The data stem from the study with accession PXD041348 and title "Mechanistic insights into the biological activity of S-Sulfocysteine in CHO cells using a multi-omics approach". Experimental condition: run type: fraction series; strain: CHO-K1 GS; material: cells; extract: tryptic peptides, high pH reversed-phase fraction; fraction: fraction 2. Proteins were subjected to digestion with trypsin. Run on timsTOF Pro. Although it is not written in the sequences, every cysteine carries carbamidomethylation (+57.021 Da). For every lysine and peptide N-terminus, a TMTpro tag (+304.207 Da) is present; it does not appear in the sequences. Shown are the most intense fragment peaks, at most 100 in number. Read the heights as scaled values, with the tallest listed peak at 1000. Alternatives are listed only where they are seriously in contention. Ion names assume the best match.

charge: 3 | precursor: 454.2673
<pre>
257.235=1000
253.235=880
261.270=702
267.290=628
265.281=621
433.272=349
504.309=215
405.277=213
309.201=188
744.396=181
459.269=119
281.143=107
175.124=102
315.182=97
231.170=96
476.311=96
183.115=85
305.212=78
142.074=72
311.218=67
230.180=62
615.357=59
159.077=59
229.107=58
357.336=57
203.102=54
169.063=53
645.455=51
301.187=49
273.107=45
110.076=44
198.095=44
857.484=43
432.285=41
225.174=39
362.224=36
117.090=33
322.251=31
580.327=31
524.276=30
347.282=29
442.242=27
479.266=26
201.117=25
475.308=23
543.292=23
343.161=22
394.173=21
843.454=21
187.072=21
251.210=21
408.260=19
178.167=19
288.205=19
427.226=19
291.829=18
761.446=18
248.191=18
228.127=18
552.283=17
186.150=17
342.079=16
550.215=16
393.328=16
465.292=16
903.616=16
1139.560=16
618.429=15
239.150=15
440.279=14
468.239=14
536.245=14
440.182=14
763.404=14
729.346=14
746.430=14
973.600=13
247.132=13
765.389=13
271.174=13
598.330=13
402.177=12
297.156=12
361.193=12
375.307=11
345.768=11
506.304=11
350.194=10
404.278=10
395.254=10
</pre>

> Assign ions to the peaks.
y2-NH3 = 271.174; y2 = 288.205; cleaved tag = 305.212; a1 = 405.277; b1 = 433.272; y4-NH3 = 442.242; y4 = 459.269; a2 = 476.311; b2 = 504.309; y6-NH3 = 598.330; y6 = 615.357; y7 = 744.396; b4 = 746.430; y8 = 857.484

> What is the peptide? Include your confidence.
QAIEGVGNLR
How sure: very high, 99%
Not ruled out: none close

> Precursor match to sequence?
By calculation the m/z is 454.2671, which means an error of +0.4 ppm.

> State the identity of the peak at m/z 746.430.
m/z 746.430 corresponds to b4, i.e. the first 4 residues (QAIE), charge 1+.